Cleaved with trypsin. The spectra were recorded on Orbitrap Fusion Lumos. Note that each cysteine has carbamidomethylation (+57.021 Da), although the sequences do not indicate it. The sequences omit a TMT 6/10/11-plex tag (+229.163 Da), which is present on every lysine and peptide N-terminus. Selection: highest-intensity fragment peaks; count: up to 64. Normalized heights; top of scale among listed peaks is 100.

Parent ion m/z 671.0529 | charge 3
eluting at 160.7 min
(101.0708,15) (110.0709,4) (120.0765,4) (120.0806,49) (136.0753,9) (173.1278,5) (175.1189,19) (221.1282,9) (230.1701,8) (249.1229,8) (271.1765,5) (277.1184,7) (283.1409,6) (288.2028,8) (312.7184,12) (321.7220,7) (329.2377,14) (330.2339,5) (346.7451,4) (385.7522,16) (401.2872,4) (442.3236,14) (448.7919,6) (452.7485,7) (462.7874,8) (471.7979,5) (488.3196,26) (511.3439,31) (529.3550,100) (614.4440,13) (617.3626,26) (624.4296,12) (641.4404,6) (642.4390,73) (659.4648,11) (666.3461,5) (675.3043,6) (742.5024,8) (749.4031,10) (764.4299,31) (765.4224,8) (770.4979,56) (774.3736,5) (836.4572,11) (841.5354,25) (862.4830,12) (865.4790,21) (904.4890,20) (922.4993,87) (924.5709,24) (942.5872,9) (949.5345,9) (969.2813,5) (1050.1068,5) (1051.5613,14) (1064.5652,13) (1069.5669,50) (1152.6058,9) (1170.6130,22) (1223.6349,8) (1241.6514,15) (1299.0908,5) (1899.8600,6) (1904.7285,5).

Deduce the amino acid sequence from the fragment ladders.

At charge 3+, a precursor m/z of 671.0529 gives a neutral mass of 2010.137 Da.

y series (read from the C-terminus; start 19.018, water plus a proton):
y1 175.1189: +156.1011 = R
y2 288.2028: +113.0839 = L/I
y3 401.2872: +113.0844 = L/I
y4 488.3196: +87.0324 = S
y5 617.3626: +129.0430 = E
y6 764.4299: +147.0673 = F
y7 865.4790: +101.0491 = T
y8 922.4993: +57.0203 = G
y9 1069.5669: +147.0676 = F
y10 1170.6130: +101.0461 = T
y11 1241.6514: +71.0384 = A
Delta (MH+ - last y): 769.49 = a gap that this step does not resolve

Here is the b series, read from the N-terminus and starting from a proton (1.007):
b1 329.2377: +328.2304 = V with the terminal +229.16
b2 442.3236: +113.0859 = L/I
b3 529.3550: +87.0314 = S
b4 642.4390: +113.0840 = L/I
b5 770.4979: +128.0589 = Q
b6 841.5354: +71.0375 = A
b7 942.5872: +101.0518 = T

Match = VLSLQATFGTFESILR, mass (calc.) = 2010.135 Da. The ladders do not distinguish L from I.

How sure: confident
Marked peaks:
* 529.3550 = b3
* 922.4993 = y8
* 642.4390 = b4
* 770.4979 = b5
* 1069.5669 = y9
* 120.0806 = Imm-F
* 764.4299 = y6
* 511.3439 = b3-H2O
* 488.3196 = y4
* 617.3626 = y5
* 841.5354 = b6
* 924.5709 = b7-H2O
* 1170.6130 = y10
* 865.4790 = y7
* 904.4890 = y8-H2O
* 175.1189 = y1
* 1241.6514 = y11
* 101.0708 = Imm-Q
* 442.3236 = b2
* 1051.5613 = y9-H2O
* 329.2377 = b1
* 614.4440 = a4
* 624.4296 = b4-H2O
* 942.5872 = b7
* 1152.6058 = y10-H2O
* 221.1282 = int(TF-CO)
* 230.1701 = tag ion
* 742.5024 = a5
* 249.1229 = int(TF)
* 1223.6349 = y11-H2O
* 288.2028 = y2
* 452.7485 = y8-H2O^2
* 277.1184 = int(FE)
* 271.1765 = y2-NH3
* 401.2872 = y3